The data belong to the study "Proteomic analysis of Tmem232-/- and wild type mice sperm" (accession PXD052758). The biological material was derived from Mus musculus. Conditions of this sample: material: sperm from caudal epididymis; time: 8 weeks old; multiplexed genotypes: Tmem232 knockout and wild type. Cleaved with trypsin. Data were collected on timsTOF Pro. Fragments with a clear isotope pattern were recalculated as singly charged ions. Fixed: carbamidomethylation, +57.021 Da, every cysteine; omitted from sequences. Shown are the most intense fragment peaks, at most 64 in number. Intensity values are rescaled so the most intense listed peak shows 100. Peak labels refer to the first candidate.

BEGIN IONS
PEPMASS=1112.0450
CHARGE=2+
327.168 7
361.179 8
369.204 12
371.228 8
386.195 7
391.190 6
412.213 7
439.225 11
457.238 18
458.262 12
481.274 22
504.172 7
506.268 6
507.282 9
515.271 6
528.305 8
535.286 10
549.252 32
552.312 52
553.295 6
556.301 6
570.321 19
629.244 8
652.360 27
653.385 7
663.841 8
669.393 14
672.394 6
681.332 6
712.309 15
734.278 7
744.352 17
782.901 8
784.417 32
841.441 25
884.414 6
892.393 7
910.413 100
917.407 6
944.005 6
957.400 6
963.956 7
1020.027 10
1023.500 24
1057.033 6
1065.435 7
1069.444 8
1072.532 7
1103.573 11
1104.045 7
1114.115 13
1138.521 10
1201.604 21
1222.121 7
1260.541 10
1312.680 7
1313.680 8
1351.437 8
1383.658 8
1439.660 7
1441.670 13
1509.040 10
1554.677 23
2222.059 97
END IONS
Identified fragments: 549.252 = y5, 712.309 = y6 +Y, 910.413 = y8 +PT, 1023.500 = y9 +L, 1138.521 = y10 +D, 1439.660 = y13 +GPF, 1554.677 = y14 +D, 457.238 = b5, 570.321 = b6 +L, 669.393 = b7 +V, 784.417 = b8 +D, 841.441 = b9 +G, 1313.680 = b13, 892.393 = y8-18, 439.225 = b5-18, 552.312 = b6-18, 553.295 = b6-17, 652.360 = b7-17, 371.228 = internal ASLV
Peptide: ANIASLVDGPFDLPTYGESEK (confidence 99%)
Precursor error: +0.5 ppm
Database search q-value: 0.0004
Order taken from the database: A1-S5, P10-F11, P14-T15, G17-K21